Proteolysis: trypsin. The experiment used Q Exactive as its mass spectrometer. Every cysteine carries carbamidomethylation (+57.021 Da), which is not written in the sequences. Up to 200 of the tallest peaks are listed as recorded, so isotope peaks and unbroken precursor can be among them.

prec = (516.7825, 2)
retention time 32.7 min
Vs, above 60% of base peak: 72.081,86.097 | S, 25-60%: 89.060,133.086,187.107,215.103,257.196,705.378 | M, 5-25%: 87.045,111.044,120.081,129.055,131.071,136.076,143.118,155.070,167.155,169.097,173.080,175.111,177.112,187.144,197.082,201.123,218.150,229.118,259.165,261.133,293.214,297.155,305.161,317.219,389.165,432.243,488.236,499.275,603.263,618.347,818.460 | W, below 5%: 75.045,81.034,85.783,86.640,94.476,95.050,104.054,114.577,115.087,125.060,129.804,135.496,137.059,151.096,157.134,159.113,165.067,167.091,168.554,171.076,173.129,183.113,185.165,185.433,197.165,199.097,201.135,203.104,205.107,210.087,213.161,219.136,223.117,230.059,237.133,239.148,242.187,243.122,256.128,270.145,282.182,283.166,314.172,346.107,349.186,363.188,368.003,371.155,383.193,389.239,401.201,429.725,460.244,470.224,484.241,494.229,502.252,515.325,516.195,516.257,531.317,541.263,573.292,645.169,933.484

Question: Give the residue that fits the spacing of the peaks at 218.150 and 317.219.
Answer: The spacing comes out at 99.069. That corresponds to valine (V), residue mass 99.068.

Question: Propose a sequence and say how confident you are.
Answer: VDISSVDVAK
Confidence in the match: 0.99

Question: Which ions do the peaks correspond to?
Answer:
imm V: 72.081
imm L/I: 86.097
a2: 187.107
y2-NH3: 201.123
b2: 215.103
y2: 218.150
int(DI): 229.118
int(VDV): 314.172
y3: 317.219
int(SSVD): 389.165
int(SVDV): 401.201
y4: 432.243
b5-H2O: 484.241
b5: 502.252
y5: 531.317
y6: 618.347
y7: 705.378
y8: 818.460
y9: 933.484

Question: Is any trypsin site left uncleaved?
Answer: Count: 0.

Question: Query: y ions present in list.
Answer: y2, y3, y4, y5, y6, y7, y8 and y9.

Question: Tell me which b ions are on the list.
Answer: b2 and b5.